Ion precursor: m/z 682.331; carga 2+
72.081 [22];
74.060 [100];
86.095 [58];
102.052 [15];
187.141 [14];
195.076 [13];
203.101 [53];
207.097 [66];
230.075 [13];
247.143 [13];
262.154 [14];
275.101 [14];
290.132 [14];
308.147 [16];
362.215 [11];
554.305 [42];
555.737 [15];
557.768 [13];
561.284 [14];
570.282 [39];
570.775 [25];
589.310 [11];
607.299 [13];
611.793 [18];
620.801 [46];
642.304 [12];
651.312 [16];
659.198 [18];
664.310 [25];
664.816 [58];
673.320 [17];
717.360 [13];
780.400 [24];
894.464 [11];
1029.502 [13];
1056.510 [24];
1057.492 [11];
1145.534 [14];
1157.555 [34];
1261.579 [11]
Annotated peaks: [(207.097, "y2 +TS"), (308.147, "y3 +T"), (554.305, "b5"), (780.400, "b7 +PE"), (1056.510, "b9 +FE"), (1157.555, "b10 +T"), (290.132, "y3-H2O"), (570.282, "b10-H2O++"), (620.801, "b11-H2O++"), (673.320, "prec-H2O++"), (203.101, "internal-TT"), (247.143, "internal-VF"), (72.081, "immonium V"), (74.060, "immonium T"), (86.095, "immonium L/I")]
Peptide: IGVFHPEFETTS
Est. probability: 90%
Next best: none found
Molecular formula: C63H90N14O20 | Bonds covered: 4 of 11 | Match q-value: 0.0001 | From protein: Uncharacterized protein (E6P09_19060, A0A4P8PCL7) | Position in protein: 205-216 | Organism: Haloferax mediterranei | Observed mass: 1362.647 Da | Order not shown by the fragments: I1-H5, P6-E7, F8-E9, T11-S12

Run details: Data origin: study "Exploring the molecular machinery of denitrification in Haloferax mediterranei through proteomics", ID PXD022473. Organism of origin: Haloferax mediterranei ATCC 33500. Protein digestion was performed with trypsin. The experiment used CID for fragmentation.